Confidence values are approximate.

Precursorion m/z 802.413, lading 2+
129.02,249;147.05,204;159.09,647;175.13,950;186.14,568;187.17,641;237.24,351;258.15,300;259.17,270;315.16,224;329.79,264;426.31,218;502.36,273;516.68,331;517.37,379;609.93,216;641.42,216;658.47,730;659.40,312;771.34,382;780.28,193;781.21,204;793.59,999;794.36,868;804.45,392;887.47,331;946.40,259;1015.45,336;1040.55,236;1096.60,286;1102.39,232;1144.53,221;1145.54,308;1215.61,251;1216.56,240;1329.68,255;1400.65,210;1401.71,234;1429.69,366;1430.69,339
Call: SVANAEQMDRLLTR
Confidence in the match: confident
Theoretical neutral mass: 1602.8148 Da | Share of listed intensity explained: 59% | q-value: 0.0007 | Residues whose order the peaks leave open: S1-V2, N4-E6, Q7-D9, L12-T13
Peak assignments: {"y1": 175.13, "y4": 502.36, "y5": 658.47, "y8++": 516.68, "b2": 187.17, "b3": 258.15, "b9": 946.40, "b10": 1102.39, "b11": 1215.61, "b13": 1429.69, "y5-NH3": 641.42, "y7-NH3": 887.47, "y9-NH3": 1144.53, "y11-NH3": 1329.68, "y12-NH3": 1400.65, "b5-NH3": 426.31, "a2": 159.09, "a13": 1401.71, "precursor-H2O++": 793.59, "y5 isotope": 659.40, "b11 isotope": 1216.56, "b13 isotope": 1430.69}

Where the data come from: Cleavage enzyme: trypsin. Run on Orbitrap Fusion, fragmented with HCD. The fragment scans are low resolution (about ±0.5 m/z).